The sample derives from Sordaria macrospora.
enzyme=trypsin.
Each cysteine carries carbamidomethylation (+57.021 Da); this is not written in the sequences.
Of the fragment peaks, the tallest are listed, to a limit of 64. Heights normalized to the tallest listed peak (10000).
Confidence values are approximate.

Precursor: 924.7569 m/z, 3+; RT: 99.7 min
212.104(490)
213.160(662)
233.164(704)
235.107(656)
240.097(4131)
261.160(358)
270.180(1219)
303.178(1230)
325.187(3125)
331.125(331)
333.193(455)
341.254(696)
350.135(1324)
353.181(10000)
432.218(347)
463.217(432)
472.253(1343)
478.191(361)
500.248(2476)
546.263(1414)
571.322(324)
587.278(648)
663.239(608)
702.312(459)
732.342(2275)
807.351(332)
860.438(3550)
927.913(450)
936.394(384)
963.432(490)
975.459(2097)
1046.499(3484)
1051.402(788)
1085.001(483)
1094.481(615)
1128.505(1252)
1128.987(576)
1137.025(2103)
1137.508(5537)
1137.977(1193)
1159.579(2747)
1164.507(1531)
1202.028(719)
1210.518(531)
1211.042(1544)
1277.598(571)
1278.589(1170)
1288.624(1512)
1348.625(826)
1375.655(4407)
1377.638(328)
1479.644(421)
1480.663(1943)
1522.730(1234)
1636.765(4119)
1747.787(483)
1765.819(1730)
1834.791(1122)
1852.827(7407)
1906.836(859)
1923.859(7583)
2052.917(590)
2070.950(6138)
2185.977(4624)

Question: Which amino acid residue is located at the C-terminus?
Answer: Residue: arginine (R).

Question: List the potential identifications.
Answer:
- [-17.0265]-QQLFSDFASENFSELADKWNEQR (99%)

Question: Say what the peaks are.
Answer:
mz,ion
212.104,a2
233.164,LF-28 internal
235.107,FS internal
240.097,b2
261.160,LF internal
303.178,y2
325.187,a3
331.125,SEN internal
350.135,FSD internal
353.181,b3
432.218,y3
463.217,LFSD internal
472.253,a4
478.191,SENF internal
500.248,b4
546.263,y4
587.278,b5
702.312,b6
732.342,y5
860.438,y6
975.459,y7
1046.499,y8
1128.505,y19-17^2
1137.025,y19^2
1159.579,y9
1202.028,y20-17^2
1288.624,y10
1375.655,y11
1522.730,y12
1636.765,y13
1747.787,y14-18
1765.819,y14
1852.827,y15
1906.836,y16-17
1923.859,y16
2052.917,y17-18
2070.950,y17
2185.977,y18
Likely interfering peptide: VLGVMALLDEEETDWK (2+, m/z 924.46): b2 213.160, b3 270.180, y2 333.193, b6 571.322, y6 807.351, y7 936.394, y9 1164.507, y11 1348.625